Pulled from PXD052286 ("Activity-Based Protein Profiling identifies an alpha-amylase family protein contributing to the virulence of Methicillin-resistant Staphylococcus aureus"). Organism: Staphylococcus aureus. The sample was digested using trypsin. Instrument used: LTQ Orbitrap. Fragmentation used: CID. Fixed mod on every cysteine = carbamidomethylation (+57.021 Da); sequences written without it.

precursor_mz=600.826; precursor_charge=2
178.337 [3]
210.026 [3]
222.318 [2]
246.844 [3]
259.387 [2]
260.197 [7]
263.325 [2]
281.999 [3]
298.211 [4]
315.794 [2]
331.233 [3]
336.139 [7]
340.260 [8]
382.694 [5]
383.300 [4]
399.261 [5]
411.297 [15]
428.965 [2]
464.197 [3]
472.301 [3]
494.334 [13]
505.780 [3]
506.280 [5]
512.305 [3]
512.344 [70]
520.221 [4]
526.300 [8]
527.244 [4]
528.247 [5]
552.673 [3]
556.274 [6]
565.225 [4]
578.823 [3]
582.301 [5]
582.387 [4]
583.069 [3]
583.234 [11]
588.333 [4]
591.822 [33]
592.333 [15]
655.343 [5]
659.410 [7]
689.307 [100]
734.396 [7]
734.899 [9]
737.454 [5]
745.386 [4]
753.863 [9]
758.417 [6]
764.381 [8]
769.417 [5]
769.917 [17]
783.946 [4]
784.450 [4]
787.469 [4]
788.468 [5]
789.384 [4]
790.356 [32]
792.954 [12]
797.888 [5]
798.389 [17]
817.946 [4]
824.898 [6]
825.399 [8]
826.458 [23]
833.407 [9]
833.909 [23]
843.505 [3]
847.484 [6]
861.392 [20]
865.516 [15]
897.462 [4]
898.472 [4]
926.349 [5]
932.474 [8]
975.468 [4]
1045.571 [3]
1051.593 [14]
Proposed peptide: IIIATPQQWM
Reliability: firm
Modified residues: none; Formula: C56H89N13O14S; Monoisotopic mass: 1199.6373 Da; Bonds covered: 6 of 9; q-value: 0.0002; Protein: Ribitol-5-phosphate cytidylyltransferase 1 (tarI1, Q99WW8); Position in protein: 49-58; Protein's organism: Staphylococcus aureus; Specificity: one end was not made by the enzyme; Order not fixed by the main ion series: P6-Q7
Fragment ions:
- y2, 336.139
- y3, 464.197
- y5, 689.307
- y6, 790.356
- y7, 861.392
- b3, 340.260
- b4, 411.297
- b5, 512.344
- b7, 737.454
- b8, 865.516
- b9, 1051.593
- b5-18, 494.334
- a4, 383.300
- parent-18(2+), 591.822
- IIA internal, 298.211
- IIAT internal, 399.261